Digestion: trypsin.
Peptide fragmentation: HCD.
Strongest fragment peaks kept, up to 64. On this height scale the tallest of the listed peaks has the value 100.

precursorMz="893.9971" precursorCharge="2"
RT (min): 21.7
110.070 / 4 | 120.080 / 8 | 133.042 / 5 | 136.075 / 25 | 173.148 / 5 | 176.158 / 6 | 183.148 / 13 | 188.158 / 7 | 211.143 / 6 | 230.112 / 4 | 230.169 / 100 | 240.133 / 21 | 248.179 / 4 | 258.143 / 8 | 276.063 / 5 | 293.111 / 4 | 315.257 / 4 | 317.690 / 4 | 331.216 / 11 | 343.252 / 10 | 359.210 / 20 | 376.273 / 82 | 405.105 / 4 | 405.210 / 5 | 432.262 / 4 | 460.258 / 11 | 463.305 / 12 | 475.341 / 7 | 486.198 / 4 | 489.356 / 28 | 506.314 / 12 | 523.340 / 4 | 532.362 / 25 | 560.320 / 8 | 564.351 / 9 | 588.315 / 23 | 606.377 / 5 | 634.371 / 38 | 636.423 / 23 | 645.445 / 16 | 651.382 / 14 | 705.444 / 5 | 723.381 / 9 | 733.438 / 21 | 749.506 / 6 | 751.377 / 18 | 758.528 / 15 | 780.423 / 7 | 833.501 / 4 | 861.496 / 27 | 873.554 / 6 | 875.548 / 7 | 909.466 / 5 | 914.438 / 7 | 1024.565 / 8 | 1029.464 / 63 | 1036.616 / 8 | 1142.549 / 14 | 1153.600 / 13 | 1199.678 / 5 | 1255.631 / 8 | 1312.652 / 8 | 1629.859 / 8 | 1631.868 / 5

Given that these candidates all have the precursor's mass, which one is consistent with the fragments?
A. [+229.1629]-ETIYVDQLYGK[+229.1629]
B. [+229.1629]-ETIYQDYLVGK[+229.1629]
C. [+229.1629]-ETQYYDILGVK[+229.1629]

C - [+229.1629]-ETQYYDILGVK[+229.1629].

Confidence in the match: 99%
What each peak is:
  136.075 immonium Y
  230.112 int(TQ)
  230.169 whole tag
  331.216 a1
  359.210 b1
  376.273 y1
  432.262 a2
  460.258 b2
  475.341 y2
  532.362 y3
  560.320 a3
  588.315 b3
  645.445 y4
  723.381 a4
  751.377 b4
  758.528 y5
  873.554 y6
  914.438 b5
  1029.464 b6
  1036.616 y7
  1142.549 b7
  1199.678 y8
  1255.631 b8
  1312.652 b9